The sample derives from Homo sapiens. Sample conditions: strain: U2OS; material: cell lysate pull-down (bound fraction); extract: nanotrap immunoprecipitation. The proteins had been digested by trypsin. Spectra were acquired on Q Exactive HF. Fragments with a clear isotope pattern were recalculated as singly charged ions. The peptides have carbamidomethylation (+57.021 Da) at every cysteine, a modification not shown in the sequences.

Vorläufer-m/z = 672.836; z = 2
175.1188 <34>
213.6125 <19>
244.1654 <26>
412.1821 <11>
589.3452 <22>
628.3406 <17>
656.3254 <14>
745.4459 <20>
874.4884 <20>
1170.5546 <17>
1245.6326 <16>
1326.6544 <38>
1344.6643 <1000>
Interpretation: [+42.0106]-GGGQEERPFVAR (very low)
Neutral mass: 1343.657 Da
Peak assignments:
m/z 175.1188: y1
m/z 589.3452: y5
m/z 745.4459: y6
m/z 874.4884: y7
m/z 1245.6326: y11
m/z 1170.5546: b11
m/z 1344.6643: parent